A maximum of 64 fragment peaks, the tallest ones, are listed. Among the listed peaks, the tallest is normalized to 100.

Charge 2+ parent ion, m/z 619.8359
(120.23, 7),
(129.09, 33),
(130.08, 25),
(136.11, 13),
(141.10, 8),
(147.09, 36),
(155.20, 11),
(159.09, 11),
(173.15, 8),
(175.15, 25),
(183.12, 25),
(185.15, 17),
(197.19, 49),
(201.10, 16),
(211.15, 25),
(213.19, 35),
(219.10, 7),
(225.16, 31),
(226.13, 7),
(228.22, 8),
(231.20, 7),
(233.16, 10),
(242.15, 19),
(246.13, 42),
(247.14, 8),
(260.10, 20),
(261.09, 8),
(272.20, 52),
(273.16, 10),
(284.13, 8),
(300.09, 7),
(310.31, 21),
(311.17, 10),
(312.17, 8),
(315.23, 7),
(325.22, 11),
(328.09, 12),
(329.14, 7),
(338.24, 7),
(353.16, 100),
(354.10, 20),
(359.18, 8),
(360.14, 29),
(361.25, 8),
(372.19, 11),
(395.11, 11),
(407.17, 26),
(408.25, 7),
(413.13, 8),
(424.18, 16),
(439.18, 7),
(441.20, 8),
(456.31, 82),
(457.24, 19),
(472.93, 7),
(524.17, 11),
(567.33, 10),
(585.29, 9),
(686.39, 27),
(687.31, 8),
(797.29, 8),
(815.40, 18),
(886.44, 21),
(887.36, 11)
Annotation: 147.09 is y(1) +K, 246.13 is y(2) +V, 359.18 is y(3) +I, 456.31 is y(4) +P, 585.29 is y(5) +E, 686.39 is y(6) +T, 815.40 is y(7) +E, 886.44 is y(8) +A, 225.16 is b(2) +[Ammonia-loss]-QL, 353.16 is b(3) +Q, 424.18 is b(4) +A, 129.09 is y(1)-H2O, 228.22 is y(2)-H2O, 439.18 is y(4)-NH3, 567.33 is y(5)-H2O, 284.13 is y(5)-H2O(2+), 407.17 is b(4)-NH3, 197.19 is a(2), 325.22 is a(3), 354.10 is b(3) isotope, 457.24 is y(4) isotope, 687.31 is y(6) isotope, 887.36 is y(8) isotope
Leading candidate: [Ammonia-loss]-QLQAETEPIVK (confidence 0.99)
Modified residues: ammonia loss on the N-terminus
Calculated mass: 1237.6554 Da
Precursor error: +1.5 ppm
Source protein: Eukaryotic translation initiation factor 3 subunit E (Eif3e, P60229)
Order not shown by the fragments: Q1-L2

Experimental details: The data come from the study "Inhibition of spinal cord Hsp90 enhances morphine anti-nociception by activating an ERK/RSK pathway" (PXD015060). Species sampled: Mus musculus. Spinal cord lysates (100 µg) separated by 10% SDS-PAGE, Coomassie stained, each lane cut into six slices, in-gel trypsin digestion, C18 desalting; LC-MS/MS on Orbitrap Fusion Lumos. Acquired on Orbitrap Fusion Lumos. Fragment m/z values are accurate only to about 0.5.